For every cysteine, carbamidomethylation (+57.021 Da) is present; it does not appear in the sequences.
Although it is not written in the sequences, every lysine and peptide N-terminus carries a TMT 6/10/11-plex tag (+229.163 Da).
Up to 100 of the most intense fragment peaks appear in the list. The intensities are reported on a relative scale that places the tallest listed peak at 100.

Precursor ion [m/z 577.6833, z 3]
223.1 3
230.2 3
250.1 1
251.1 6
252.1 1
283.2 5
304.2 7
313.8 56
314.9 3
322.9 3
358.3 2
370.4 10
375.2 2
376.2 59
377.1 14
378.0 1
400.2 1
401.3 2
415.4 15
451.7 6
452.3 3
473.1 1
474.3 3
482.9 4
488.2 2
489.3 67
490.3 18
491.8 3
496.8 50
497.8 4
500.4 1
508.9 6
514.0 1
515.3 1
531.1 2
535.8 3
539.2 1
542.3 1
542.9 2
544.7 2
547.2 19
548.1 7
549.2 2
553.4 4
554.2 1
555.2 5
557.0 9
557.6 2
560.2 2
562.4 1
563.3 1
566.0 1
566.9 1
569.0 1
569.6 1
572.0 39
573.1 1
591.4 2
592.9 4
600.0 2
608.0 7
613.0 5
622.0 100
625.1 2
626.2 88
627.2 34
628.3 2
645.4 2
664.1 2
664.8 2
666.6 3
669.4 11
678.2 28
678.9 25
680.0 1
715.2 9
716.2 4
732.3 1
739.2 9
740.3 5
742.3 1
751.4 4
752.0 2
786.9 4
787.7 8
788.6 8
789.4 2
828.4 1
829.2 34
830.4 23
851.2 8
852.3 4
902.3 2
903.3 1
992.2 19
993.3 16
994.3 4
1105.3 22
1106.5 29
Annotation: y1 = 376.2 | y2 = 489.3 | y3 = 626.2 | y3++ = 313.8 | y4 = 739.2 | y5++ = 451.7 | y8++ = 592.9 | b3 = 547.2 | b5 = 715.2 | b6 = 829.2 | b6++ = 415.4 | b7 = 992.2 | b7++ = 496.8 | b8 = 1105.3 | b9++ = 622.0 | b10++ = 678.2 | b10-H2O++ = 669.4 | y1 iso1 = 377.1 | y2 iso1 = 490.3 | b3 iso1 = 548.1 | y3 iso1 = 627.2 | b5 iso1 = 716.2 | y4 iso1 = 740.3 | b6 iso1 = 830.4
Likeliest peptide: GLFPANYIHLK
Probability: 99%
Modifications: only the fixed ones
Elemental formula: C78[13C]8H133N17[15N]2O18
Precursor error: -0.3 ppm
Matched intensity: 69%
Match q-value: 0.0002
From protein: Dedicator of cytokinesis protein 3 (Dock3, Q8CIQ7)
Protein's organism: Mus musculus
Order not fixed by the main ion series: G1-F3, P4-A5

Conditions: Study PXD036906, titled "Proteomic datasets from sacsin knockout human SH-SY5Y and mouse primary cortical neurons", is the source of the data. Sample: Mus musculus. The proteins had been digested by trypsin. These are CID spectra. Fragment masses are of low resolution, good to about 0.5 m/z.